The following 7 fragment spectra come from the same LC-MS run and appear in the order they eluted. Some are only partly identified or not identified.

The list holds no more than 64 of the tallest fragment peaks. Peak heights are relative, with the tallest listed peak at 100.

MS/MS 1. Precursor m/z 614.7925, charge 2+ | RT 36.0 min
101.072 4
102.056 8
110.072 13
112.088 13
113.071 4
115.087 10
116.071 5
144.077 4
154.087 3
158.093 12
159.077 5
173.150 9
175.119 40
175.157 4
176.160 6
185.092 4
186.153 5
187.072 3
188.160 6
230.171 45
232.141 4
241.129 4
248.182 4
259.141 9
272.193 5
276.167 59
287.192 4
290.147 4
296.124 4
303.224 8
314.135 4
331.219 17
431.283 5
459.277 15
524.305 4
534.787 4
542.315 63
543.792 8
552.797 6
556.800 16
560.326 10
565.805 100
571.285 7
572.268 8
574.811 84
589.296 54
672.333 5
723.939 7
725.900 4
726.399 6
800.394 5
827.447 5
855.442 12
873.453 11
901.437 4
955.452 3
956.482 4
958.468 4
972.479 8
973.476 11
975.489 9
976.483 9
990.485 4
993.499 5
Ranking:
1. [+229.1629]-TQT[+79.9663]PSETR, 98%
Chemical formula: C44[13C]4H83N13[15N]O21P
Share of listed intensity explained: 62%
Labelled peaks:
101.072,immonium Q
102.056,immonium E
112.088,immonium R-NH3
158.093,y(1)-NH3
175.119,y(1)
185.092,internal PS
230.171,intact tag
259.141,y(2)-NH3
276.167,y(2)
296.124,internal PSE-H2O
303.224,a(1)
314.135,internal PSE
331.219,b(1)
431.283,a(2)
459.277,b(2)
542.315,b(3)-H3PO4
565.805,precursor-H3PO4++
571.285,y(5)-H2O
572.268,y(5)-NH3
589.296,y(5)
672.333,y(6)-H3PO4
726.399,b(5)-H3PO4
800.394,y(7)-H3PO4
855.442,b(6)-H3PO4
956.482,b(7)-H3PO4

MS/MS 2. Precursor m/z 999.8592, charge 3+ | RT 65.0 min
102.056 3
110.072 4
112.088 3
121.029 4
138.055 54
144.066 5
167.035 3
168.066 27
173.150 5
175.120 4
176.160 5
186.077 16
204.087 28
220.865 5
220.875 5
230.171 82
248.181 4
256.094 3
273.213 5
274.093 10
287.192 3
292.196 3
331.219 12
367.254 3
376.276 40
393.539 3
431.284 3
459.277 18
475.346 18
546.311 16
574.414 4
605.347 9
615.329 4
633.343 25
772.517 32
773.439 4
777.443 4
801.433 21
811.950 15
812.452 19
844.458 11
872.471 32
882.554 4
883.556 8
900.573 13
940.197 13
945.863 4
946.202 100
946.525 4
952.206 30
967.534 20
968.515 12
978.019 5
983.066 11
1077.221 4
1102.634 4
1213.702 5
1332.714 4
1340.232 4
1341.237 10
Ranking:
1. [+229.1629]-TQSSPAAPGSM[+15.9949]K[+229.1629]S[+79.9663]PTDQPTVVK[+229.1629], 80%
2. [+229.1629]-TQSSPAAPGS[+79.9663]M[+15.9949]K[+229.1629]SPTDQPTVVK[+229.1629], 20%
The fragments leave the site open.
Labelled peaks (first sequence):
230.171,intact tag
331.219,b(1)
376.276,y(1)
431.284,a(2)
459.277,b(2)
475.346,y(2)
546.311,b(3)
574.414,y(3)
605.347,a(4)
615.329,b(4)-H2O
633.343,b(4)
772.517,y(5)
773.439,a(6)
801.433,b(6)
872.471,b(7)
883.556,y(6)-NH3
900.573,y(6)
1213.702,y(9)

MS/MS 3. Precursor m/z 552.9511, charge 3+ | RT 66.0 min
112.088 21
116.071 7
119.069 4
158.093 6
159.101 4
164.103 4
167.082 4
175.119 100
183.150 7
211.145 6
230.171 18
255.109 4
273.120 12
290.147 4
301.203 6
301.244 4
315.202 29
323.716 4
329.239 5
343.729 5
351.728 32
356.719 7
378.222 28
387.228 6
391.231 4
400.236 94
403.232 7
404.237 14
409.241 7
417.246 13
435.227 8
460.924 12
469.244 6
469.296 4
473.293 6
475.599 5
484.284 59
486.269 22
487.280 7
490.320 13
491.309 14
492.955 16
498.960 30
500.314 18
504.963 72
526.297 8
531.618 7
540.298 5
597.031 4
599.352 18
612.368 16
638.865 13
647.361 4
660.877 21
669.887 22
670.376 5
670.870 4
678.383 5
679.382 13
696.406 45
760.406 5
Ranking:
1. [+229.1629]-VSGRTS[+79.9663]PLM[+15.9949]LDR, 55%
2. [+229.1629]-VSGRT[+79.9663]SPLM[+15.9949]LDR, 40%
The fragments leave the site open.
Labelled peaks (first sequence):
112.088,immonium R-NH3
158.093,y(1)-NH3
175.119,y(1)
230.171,intact tag
273.120,y(2)-NH3
290.147,y(2)
301.244,a(1)
315.202,b(4)++
329.239,b(1)
356.719,b(5)-H2O++
400.236,b(6)-H3PO4++
403.232,y(3)
473.293,b(3)
486.269,y(4)-CH4SO
531.618,precursor-CH4SO+++
599.352,y(5)-CH4SO
612.368,b(4)-NH3
696.406,y(6)-CH4SO
760.406,y(6)

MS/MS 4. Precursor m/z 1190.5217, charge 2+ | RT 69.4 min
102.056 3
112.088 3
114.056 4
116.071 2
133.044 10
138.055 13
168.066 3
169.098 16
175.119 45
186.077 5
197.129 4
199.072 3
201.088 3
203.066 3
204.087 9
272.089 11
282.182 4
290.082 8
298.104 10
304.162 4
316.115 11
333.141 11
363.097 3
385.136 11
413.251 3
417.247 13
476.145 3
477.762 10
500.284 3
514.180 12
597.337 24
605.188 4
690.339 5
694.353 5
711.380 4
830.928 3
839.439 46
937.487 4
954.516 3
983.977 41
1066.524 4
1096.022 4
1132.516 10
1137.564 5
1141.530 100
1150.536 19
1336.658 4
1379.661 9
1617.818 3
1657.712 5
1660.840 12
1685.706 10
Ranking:
1. [+42.0106]-ASDC[+57.0215]EPALNQAESRNPT[+79.9663]LER, 98%
Chemical formula: C92H151N30O40PS
Share of listed intensity explained: 65%
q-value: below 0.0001
Labelled peaks:
102.056,immonium E
112.088,immonium R-NH3
114.056,b(1)
133.044,immonium C(cam)
169.098,internal PA
175.119,y(1)
201.088,b(2)
203.066,internal SD
282.182,internal PAL
290.082,internal C[+57.0215]E
298.104,b(3)-H2O
304.162,y(2)
316.115,b(3)
363.097,internal SDC[+57.0215]
417.247,y(3)
476.145,b(4)
500.284,y(4)-H3PO4
597.337,y(5)-H3PO4
605.188,b(5)
711.380,y(6)-H3PO4
839.439,y(15)-H3PO4++
954.516,y(8)-H3PO4
983.977,y(17)-H3PO4++
1141.530,precursor-H3PO4++

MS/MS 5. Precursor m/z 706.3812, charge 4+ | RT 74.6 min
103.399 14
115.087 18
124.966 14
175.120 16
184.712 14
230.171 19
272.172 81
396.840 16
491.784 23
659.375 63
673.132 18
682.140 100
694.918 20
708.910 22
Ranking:
1. [+229.1629]-ALK[+229.1629]ESSEGGVTPQPPPRPPS[+79.9663]PR, 60%
Labelled peaks:
175.120,y(1)
230.171,intact tag
272.172,y(2)
491.784,y(9)-H3PO4++
659.375,b(9)++
708.910,b(10)++

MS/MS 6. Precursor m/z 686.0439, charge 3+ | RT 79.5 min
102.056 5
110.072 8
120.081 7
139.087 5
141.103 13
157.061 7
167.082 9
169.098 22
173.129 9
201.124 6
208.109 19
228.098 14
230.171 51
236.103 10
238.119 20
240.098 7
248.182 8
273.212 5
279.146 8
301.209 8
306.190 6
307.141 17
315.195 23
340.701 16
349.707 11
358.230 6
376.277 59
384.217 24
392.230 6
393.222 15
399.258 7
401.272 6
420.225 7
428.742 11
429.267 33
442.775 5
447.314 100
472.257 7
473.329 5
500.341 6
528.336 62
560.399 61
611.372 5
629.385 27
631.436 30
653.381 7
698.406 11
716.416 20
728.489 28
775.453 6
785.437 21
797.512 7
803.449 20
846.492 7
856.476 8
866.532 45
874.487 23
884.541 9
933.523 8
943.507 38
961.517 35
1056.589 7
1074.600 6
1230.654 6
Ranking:
1. [+229.1629]-AGAVTSSASLSS[+79.9663]PALAK[+229.1629], 98%
Chemical formula: C80[13C]8H153N20[15N]2O31P
Share of listed intensity explained: 71%
Labelled peaks:
141.103,internal PA-CO
169.098,internal PA
173.129,internal VT-CO
201.124,internal VT
230.171,intact tag
273.212,a(1)
301.209,b(1)
358.230,b(2)
376.277,y(1)
399.258,y(6)-H3PO4++
401.272,a(3)
429.267,b(3)
442.775,y(7)-H3PO4++
447.314,y(2)
500.341,a(4)
528.336,b(4)
560.399,y(3)
611.372,b(5)-H2O
629.385,b(5)
631.436,y(4)
653.381,precursor-H3PO4+++
698.406,b(6)-H2O
716.416,b(6)
728.489,y(5)
775.453,a(7)
785.437,b(7)-H2O
797.512,y(6)-H3PO4
803.449,b(7)
846.492,a(8)
856.476,b(8)-H2O
874.487,b(8)
884.541,y(7)-H3PO4
933.523,a(9)
943.507,b(9)-H2O
961.517,b(9)
1056.589,b(10)-H2O
1074.600,b(10)
1230.654,b(12)-H3PO4

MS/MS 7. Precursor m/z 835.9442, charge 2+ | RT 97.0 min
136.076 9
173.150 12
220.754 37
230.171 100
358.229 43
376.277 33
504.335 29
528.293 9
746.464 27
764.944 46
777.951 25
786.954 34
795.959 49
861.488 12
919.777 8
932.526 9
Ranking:
1. [+229.1629]-QTS[+79.9663]LADLEQK[+229.1629], 70%
2. [+229.1629]-QT[+79.9663]SLADLEQK[+229.1629], 25%
The fragments leave the site open.
Labelled peaks (first sequence):
230.171,intact tag
358.229,b(1)
376.277,y(1)
504.335,y(2)
746.464,y(4)
786.954,precursor-H3PO4++
861.488,y(5)
932.526,y(6)

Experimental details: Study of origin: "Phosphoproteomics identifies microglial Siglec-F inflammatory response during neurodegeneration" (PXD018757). The sample was taken from Mus musculus. Recorded for this sample: method: TMT labelled, phosphopeptide enrichment, LC-MS/MS. Cleavage enzyme: trypsin. Precursors were fragmented using HCD.